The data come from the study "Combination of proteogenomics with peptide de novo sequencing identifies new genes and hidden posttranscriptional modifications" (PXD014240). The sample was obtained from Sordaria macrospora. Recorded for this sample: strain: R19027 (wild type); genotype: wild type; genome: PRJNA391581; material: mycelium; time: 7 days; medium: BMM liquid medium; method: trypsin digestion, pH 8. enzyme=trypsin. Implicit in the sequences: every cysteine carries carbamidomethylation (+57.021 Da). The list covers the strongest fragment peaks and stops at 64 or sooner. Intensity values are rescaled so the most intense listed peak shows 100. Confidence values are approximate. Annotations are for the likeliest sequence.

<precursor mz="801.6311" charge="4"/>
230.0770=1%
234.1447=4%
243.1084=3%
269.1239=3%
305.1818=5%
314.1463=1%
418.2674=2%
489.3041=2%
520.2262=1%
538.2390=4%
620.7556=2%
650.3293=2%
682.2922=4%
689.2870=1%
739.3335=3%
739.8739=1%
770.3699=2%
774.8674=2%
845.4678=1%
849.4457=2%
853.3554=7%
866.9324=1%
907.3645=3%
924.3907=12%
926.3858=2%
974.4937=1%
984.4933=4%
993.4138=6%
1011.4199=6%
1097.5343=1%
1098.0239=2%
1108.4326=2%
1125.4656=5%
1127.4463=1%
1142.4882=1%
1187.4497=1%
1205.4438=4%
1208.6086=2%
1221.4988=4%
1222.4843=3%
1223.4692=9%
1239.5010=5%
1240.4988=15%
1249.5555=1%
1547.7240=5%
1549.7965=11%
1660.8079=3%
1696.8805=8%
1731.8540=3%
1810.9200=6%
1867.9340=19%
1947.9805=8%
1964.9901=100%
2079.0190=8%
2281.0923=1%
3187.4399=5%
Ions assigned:
| m/z | ion |
|---|---|
| 234.14 | y2 |
| 305.18 | y3 |
| 418.27 | y4 |
| 489.30 | y5 |
| 845.47 | y8 |
| 1208.61 | y11 |
| 1549.80 | y14 |
| 1696.88 | y15 |
| 1810.92 | y16 |
| 1867.93 | y17 |
| 1964.99 | y18 |
| 2079.02 | y19 |
| 243.11 | b3 |
| 314.15 | b4 |
| 538.24 | b6 |
| 682.29 | b8 |
| 853.36 | b10 |
| 924.39 | b11 |
| 1011.42 | b12 |
| 1125.47 | b13 |
| 1239.50 | b14 |
| 1947.98 | y18-NH3 |
| 974.49 | y18-NH3 2+ |
| 520.23 | b6-H2O |
| 907.36 | b11-NH3 |
| 993.41 | b12-H2O |
| 1108.43 | b13-NH3 |
| 1221.50 | b14-H2O |
| 1222.48 | b14-NH3 |
| 269.12 | internal NPG |
ID: GGQASHGSGNASNNPGNFANRPHEEVQAIASK [99%]
Modified residues: none
Elemental formula: C131H203N47O48
Calculated mass: 3202.4889 Da
Mass error: +2.0 ppm
Backbone bonds with an ion: 19 of 31
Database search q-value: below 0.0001
From protein: Conidiation-specific protein 10 (SMACR_03018, A0A8S8ZJL9)
Order not fixed by the main ion series: G1-Q3, S5-H6, G7-S8, G9-N10, A19-R21, P22-E24, E25-Q27, S31-K32